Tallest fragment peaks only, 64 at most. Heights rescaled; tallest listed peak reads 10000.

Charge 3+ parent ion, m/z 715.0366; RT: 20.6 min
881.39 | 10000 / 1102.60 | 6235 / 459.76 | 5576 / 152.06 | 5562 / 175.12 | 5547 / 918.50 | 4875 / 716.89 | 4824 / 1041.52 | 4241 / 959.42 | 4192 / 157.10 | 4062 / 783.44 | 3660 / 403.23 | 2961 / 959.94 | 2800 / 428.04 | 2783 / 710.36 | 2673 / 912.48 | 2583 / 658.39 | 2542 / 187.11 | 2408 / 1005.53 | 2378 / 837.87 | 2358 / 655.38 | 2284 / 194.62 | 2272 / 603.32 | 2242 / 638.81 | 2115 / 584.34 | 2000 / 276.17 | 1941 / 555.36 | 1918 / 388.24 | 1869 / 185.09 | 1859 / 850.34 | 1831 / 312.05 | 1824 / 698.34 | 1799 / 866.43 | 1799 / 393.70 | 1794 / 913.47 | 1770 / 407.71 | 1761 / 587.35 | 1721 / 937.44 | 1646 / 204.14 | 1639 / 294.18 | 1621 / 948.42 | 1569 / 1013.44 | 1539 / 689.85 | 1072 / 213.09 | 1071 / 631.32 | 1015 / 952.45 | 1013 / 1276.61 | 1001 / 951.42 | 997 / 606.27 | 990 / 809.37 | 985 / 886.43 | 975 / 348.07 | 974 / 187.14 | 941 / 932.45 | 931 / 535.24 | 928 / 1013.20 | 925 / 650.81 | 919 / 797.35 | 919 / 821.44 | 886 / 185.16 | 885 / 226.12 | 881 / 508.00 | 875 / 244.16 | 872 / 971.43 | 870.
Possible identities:
* KLEAAAAQEEPSPYAAIAQGK 99%
Calculated mass: 2142.0957 Da; Explained intensity: 33%; Protein: Multidrug resistance efflux pump (CCNA_02174, A0A0H3CA08); Position in protein: 37-57; Observed mass: 2142.088 Da
Labelled peaks:
187.11  y2-NH3
204.14  y2
294.18  y6^2
403.23  y4
459.76  y9^2
584.34  b6
587.35  y6
655.38  b7
658.39  y7
783.44  b8
821.44  y8
912.48  b9
918.50  y9
1005.53  y10
1041.52  b10
1102.60  y11

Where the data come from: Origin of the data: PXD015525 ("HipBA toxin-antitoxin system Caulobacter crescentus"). Material from Caulobacter vibrioides NA1000 was analysed. Sample conditions: strain: NA1000; material: cells; genotype: wild type; time: exponential phase; medium: PYE; extract: SCX fraction, IMAC phosphopeptide enrichment. The sample was digested using trypsin. The mass spectrometer used was Q Exactive, with HCD as the fragmentation method.